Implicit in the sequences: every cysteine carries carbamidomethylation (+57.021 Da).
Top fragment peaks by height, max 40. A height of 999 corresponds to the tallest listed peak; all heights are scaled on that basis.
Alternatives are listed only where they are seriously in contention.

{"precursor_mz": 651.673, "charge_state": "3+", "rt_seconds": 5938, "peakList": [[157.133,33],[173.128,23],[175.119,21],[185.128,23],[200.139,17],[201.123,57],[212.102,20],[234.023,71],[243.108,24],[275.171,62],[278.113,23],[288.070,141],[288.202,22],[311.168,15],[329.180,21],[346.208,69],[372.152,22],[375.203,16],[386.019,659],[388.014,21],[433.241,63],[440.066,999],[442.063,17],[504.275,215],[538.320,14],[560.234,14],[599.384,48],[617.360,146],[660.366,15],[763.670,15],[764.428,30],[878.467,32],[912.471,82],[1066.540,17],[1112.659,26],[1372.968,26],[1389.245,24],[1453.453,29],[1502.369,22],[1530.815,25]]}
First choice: AKEINQEVYNFLASAGAK
Estimated probability: 0.99
Could also be: none close
Mods: none
Formula: C87H137N23O28
Calculated monoisotopic mass: 1952.0003 Da
Explained intensity: 26%
Cleavages seen: 10 of 17
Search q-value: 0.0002
Labelled peaks: 200.139 -> b2, 201.123 -> y2-NH3, 275.171 -> y3, 311.168 -> b3-H2O, 329.180 -> b3, 346.208 -> y4, 372.152 -> int NQE, 375.203 -> int NFL, 433.241 -> y5, 504.275 -> y6, 617.360 -> y7, 764.428 -> y8, 878.467 -> y9, 912.471 -> b8

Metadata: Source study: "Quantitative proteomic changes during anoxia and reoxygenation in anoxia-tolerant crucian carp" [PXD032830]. Recorded for this sample: organism: Carassius carassius. Proteins were digested with trypsin. The experiment used Q Exactive as its mass spectrometer.